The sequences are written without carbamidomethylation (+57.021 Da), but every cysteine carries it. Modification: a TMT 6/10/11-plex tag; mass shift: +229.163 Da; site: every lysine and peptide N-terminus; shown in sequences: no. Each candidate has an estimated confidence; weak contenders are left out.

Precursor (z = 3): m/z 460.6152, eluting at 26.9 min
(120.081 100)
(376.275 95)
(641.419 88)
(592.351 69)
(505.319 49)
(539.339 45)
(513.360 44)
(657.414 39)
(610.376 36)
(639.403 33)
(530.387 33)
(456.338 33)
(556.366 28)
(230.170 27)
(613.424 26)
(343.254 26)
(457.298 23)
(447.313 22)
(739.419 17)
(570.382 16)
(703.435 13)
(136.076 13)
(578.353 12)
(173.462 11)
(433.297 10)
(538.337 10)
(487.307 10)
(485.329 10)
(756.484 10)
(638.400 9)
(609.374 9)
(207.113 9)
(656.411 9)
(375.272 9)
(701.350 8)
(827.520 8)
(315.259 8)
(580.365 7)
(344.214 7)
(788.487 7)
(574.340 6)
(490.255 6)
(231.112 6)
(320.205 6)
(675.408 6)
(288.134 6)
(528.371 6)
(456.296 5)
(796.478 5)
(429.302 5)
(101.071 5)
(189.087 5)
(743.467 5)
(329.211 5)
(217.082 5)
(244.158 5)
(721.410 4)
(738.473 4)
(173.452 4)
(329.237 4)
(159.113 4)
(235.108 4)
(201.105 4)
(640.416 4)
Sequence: LLGQFSEK
How sure: 99%
Formula: C58[13C]8H108N12[15N]2O17
Theoretical neutral mass: 1378.8226 Da
Mass error: +0.8 ppm
Cleavages seen: 7 of 7
Protein match: Biliverdin reductase A (BLVRA, P53004)
Neutral mass: 1378.824 Da
Ion assignments:
376.275	y1 +K
505.319	y2 +E
592.351	y3 +S
739.419	y4 +F
343.254	b1 +L
456.338	b2 +L
513.360	b3 +G
641.419	b4 +Q
788.487	b5 +F
487.307	y2-H2O
244.158	y2-H2O^2+
574.340	y3-H2O
721.410	y4-H2O
315.259	a1
613.424	a4
189.087	int SE-CO
207.113	int FS-CO
217.082	int SE
235.108	int FS
101.071	imm. Q
120.081	imm. F
230.170	whole tag

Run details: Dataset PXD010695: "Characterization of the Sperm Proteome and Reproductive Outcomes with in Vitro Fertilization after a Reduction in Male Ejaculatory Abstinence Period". Taxonomy: Homo sapiens. The sample: material: sperm from semen; clinical group: normal. Proteolysis: trypsin. Tandem mass spectra were obtained on Orbitrap Fusion by means of HCD fragmentation.